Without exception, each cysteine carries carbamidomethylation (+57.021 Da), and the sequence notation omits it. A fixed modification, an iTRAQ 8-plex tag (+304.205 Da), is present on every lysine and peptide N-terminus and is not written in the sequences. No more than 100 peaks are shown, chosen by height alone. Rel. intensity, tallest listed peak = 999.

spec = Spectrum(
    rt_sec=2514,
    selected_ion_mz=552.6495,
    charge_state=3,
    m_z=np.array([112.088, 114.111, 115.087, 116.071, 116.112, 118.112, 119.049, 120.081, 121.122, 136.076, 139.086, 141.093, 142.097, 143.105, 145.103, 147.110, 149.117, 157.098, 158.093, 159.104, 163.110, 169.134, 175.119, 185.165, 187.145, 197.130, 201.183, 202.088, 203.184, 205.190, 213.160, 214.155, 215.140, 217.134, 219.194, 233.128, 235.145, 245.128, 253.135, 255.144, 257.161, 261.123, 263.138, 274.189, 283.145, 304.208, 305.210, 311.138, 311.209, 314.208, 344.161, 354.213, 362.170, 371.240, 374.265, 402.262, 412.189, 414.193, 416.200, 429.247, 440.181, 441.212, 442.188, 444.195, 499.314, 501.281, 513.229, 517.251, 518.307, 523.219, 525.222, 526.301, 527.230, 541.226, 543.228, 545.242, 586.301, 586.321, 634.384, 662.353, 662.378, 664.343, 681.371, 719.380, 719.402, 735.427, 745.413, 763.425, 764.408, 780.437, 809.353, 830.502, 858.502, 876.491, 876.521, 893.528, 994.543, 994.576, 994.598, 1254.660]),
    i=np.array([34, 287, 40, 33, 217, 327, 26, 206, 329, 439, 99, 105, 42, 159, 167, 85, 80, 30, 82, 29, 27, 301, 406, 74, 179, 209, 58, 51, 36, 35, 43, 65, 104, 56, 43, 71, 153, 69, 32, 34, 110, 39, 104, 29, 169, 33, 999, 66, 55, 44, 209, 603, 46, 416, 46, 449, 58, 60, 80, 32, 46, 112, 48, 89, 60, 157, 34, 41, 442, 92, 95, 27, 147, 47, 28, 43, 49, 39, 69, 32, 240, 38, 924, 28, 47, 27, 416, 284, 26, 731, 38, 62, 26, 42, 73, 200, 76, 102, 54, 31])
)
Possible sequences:
1) PPYTIVYFPVR (confident)
PTMs: only the fixed ones; Calculated monoisotopic mass: 1654.9390 Da; Cleavages seen: 10 of 10; Measured neutral mass: 1654.927 Da; Stretches of unproven order: none
Annotated peaks: 305.210 whole tag, 681.371 y(5), 780.437 y(6), 354.213 y(3)-NH3, 402.262 b(1), 518.307 y(4), 136.076 imm Y, 371.240 y(3), 745.413 b(4)-H2O, 175.119 y(1), 121.122 tag reporter, 118.112 tag reporter, 169.134 int(PV-CO), 114.111 tag reporter, 763.425 b(4), 662.378 b(3), 116.112 tag reporter, 344.161 int(PYT-H2O), 197.130 int(PV), 893.528 y(7), 187.145 int(TI-CO), 283.145 int(YF-CO), 501.281 y(4)-NH3, 235.145 int(VY-CO), 257.161 y(2)-NH3, 215.140 int(TI), 263.138 int(VY), 994.576 y(8), 158.093 y(1)-NH3, 185.165 int(IV-CO), 876.521 b(5), 233.128 int(PY-CO), 245.128 int(FP), 634.384 a(3), 311.138 int(YF), 499.314 b(2), 217.134 int(FP-CO), 362.170 int(PYT), 374.265 a(1), 314.208 int(TIV), 213.160 int(IV), 876.491 y(7)-NH3, 261.123 int(PY), 664.343 y(5)-NH3, 112.088 imm R-NH3, 274.189 y(2), 858.502 b(5)-H2O

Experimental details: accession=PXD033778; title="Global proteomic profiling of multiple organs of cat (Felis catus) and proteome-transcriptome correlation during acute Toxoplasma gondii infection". Material from Felis catus was analysed. Conditions of this sample: time: 7 days post-infection. The sample was digested using trypsin. Analysis was carried out on TripleTOF 5600.